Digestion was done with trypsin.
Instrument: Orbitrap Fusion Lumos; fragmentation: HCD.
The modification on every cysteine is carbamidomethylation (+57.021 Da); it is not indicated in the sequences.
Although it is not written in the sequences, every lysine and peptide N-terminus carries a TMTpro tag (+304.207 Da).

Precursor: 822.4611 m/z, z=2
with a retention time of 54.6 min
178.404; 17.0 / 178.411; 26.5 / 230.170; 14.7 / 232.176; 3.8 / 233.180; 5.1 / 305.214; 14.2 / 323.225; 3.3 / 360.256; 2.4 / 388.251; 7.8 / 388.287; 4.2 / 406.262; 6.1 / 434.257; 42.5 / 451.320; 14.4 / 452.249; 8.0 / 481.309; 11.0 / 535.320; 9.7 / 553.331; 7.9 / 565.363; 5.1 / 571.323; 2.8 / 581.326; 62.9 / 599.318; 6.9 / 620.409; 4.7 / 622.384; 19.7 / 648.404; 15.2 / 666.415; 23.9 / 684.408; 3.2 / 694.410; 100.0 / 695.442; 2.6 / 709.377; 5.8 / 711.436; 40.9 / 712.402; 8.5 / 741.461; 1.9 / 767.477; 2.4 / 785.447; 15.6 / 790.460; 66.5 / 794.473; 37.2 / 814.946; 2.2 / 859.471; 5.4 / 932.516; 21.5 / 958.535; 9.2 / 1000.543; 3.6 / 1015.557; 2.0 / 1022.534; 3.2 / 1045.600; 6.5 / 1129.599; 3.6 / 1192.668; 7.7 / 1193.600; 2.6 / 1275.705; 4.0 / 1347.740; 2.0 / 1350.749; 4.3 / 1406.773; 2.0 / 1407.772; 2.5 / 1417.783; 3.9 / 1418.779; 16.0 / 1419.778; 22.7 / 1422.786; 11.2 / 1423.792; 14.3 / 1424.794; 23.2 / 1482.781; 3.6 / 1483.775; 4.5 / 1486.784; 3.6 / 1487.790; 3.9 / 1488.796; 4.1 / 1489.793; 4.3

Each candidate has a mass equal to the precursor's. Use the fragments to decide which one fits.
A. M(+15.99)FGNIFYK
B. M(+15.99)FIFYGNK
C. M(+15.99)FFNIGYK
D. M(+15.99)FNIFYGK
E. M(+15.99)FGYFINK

Option B.

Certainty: secure, 99%
Assigned peaks: precursor-CH4SO 2+ at 790.46 | y5 at 932.52 | y3 at 622.38 | y4 at 785.45 | b3-CH4SO at 648.40 | y1 at 451.32 | whole tag at 305.21 | b2-CH4SO at 535.32 | b5-CH4SO at 958.54 | b3 at 712.40 | b1 at 452.25 | y7 at 1192.67 | b2 at 599.32 | y6 at 1045.60 | b4 at 859.47 | y2 at 565.36 | b7-CH4SO at 1129.60 | b5 at 1022.53 | a3 at 684.41 | a2 at 571.32 | b7 at 1193.60 | b6-CH4SO at 1015.56